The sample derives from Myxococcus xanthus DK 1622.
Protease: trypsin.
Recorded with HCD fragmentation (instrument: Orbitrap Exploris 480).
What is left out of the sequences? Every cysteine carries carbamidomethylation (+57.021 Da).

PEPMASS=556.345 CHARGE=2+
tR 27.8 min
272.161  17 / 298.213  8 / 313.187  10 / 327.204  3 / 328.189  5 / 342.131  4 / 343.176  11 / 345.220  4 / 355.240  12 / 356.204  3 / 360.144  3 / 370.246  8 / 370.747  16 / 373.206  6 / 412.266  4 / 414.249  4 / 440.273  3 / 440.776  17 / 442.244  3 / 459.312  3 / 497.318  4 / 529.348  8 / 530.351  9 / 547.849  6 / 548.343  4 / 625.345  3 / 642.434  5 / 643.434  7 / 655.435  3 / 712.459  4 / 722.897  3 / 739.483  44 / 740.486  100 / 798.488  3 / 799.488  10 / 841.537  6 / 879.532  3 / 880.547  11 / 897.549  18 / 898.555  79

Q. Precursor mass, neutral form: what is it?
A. The expression (m/z − 1.00728) × 2 evaluates to 1110.675 Da.

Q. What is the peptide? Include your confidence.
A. TLGTPIAAIVR
Probability correct: 99%

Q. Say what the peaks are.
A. 272.161 is b3+ | 370.246 is y7++ | 373.206 is b4+ | 440.273 is y9-H2O++ | 529.348 is y5+ | 642.434 is y6+ | 739.483 is y7+ | 879.532 is y9-H2O+ | 897.549 is y9+

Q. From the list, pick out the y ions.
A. y5, y6, y7 and y9.